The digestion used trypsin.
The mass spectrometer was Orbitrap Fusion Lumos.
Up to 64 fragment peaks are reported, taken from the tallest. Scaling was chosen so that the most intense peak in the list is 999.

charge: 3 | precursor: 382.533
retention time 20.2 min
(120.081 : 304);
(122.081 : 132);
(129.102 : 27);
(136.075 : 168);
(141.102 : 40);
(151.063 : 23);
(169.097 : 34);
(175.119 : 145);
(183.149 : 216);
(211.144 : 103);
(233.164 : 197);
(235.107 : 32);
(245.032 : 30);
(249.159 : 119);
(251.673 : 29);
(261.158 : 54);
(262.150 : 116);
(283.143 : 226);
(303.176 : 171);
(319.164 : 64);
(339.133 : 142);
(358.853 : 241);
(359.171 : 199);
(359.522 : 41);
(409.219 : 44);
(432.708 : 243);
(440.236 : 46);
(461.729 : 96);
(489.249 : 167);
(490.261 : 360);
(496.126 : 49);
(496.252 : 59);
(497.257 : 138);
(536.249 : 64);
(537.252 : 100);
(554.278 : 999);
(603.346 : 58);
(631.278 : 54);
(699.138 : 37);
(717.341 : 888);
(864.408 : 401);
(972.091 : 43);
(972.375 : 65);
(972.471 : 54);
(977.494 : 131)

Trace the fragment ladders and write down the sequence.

Precursor at m/z 382.533 and 3+, hence neutral mass 1144.577 Da.

y series, C-terminal end first, starting from the mass of water plus a proton (19.018):
y1 175.119: +156.101 = R
y2 303.176: +128.057 = Q
y3 440.236: +137.060 = H
y4 497.257: +57.021 = G
y5 554.278: +57.021 = G
y6 717.341: +163.063 = Y
y7 864.408: +147.067 = F
y8 977.494: +113.086 = L/I
Final y -> MH+: 168.09 = possibly A + P

Reading, N- to C-terminus: [168.09]LFYGGHQR (unresolved stretches are given as masses). Mass does not tell L from I, so L stands for either.

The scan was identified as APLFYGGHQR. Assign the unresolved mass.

AP weighs 168.090, for the gap of 168.09.
The peptide's calculated mass is 1144.578 Da.

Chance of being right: 0.99
Assigned peaks:
- y1 +R, 175.119
- y2 +Q, 303.176
- y3 +H, 440.236
- y4 +G, 497.257
- y5 +G, 554.278
- y6 +Y, 717.341
- y6++, 359.171
- y7 +F, 864.408
- y7++, 432.708
- y8 +L, 977.494
- y8++, 489.249
- y9+++ +P, 358.853
- b2 +AP, 169.097
- y5-NH3, 537.252
- a2, 141.102
- PL-CO internal, 183.149
- PL internal, 211.144
- LF-CO internal, 233.164
- LF internal, 261.158
- immonium F, 120.081
- immonium Y, 136.075